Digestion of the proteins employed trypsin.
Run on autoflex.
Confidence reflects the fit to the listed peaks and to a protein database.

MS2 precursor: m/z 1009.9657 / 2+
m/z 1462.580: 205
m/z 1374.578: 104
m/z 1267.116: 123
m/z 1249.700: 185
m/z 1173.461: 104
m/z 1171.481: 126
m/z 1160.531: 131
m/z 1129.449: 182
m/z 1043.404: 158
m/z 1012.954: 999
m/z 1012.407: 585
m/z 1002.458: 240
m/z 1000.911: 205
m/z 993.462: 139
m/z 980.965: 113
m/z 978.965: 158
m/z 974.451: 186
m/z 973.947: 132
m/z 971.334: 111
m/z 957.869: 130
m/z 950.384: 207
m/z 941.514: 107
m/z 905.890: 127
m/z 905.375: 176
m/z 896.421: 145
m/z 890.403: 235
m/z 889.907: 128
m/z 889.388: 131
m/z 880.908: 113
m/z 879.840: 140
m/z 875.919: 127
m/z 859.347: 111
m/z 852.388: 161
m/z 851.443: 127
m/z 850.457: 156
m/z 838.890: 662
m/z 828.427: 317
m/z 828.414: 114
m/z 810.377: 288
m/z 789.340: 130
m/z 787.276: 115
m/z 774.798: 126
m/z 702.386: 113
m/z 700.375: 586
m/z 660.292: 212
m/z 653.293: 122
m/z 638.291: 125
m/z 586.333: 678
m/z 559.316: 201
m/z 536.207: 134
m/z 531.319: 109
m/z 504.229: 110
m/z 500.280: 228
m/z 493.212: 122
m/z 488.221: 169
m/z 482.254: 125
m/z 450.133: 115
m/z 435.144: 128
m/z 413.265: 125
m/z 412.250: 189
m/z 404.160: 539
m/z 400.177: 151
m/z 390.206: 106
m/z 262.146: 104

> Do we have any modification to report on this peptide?
Yes, this peptide has carbamidomethylation on C8.

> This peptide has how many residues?
It contains 18 residues.

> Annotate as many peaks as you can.
262.146 = y2 +SR | 390.206 = y4 +GA | 586.333 = y6 +PV | 700.375 = y7 +N | 828.427 = y8 +Q | 941.514 = y9 +I | 810.377 = y14(2+) | 838.890 = y15(2+) +G | 400.177 = b4 | 660.292 = b6 +PY | 789.340 = b7 +E

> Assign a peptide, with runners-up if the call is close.
NDIGPYEC(cam)EIQNPVGASR
Assignment confidence: 99%
Other contenders: nothing close

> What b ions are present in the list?
b4, b6 and b7.

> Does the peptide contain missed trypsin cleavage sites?
There are none.

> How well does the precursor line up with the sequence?
By calculation the m/z is 1009.9655, which means an error of +0.2 ppm.